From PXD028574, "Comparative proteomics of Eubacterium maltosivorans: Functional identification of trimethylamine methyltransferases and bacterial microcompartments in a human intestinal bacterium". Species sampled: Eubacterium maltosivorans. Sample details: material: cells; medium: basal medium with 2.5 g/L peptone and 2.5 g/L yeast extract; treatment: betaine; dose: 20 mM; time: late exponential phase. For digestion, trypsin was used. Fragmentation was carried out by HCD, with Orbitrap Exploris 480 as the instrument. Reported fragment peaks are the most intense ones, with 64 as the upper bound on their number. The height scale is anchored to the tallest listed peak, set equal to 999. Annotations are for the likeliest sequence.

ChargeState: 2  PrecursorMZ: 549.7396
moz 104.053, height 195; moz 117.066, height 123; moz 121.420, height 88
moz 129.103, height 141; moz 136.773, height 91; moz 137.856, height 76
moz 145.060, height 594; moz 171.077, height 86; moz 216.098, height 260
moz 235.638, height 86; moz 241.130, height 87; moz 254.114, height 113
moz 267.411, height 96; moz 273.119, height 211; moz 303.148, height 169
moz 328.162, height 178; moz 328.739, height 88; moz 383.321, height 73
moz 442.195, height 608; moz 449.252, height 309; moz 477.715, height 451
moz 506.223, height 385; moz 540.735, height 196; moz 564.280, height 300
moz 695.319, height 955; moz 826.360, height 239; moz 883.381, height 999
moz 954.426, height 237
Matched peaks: y3 449.252, y4 564.280, y5 695.319, y6 826.360, y7 883.381, y7(2+) 442.195, y8 954.426, y8(2+) 477.715, y9(2+) 506.223, b2 145.060, b3 216.098, b4 273.119, y1-H2O 129.103, a2 117.066, parent-H2O(2+) 540.735, C(pam)K internal 303.148, imm M 104.053
Potential peptides:
  SGAGMMDC(pam)KK (75%)
Measured neutral mass: 1097.465 Da